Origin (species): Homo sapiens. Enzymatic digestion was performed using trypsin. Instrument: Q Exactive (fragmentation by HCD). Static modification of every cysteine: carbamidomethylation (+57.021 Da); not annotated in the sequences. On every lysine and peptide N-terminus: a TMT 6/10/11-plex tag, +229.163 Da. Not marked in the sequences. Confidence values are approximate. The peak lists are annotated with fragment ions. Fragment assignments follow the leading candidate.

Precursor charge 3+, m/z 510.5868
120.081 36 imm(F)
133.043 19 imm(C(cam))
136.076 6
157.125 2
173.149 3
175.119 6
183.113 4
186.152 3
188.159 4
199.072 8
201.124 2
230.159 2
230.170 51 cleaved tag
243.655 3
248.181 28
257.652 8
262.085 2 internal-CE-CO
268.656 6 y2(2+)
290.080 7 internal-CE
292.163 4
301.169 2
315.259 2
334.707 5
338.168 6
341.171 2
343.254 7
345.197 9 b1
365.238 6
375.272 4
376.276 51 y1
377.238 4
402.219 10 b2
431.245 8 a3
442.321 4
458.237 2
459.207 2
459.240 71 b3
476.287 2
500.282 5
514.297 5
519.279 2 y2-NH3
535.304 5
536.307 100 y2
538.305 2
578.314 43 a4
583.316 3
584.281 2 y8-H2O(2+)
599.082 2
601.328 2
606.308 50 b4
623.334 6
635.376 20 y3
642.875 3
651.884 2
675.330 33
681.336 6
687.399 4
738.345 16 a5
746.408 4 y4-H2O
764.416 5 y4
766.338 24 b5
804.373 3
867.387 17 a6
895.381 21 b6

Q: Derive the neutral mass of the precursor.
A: Applying (m/z − 1.00728) × 3 yields 1528.739 Da.

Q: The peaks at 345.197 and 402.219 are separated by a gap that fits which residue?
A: The peaks are 57.022 apart, matching glycine (G) with residue mass 57.021.

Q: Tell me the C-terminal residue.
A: Lysine [K].

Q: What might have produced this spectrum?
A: DGGFCEVCK
Confidence: 99%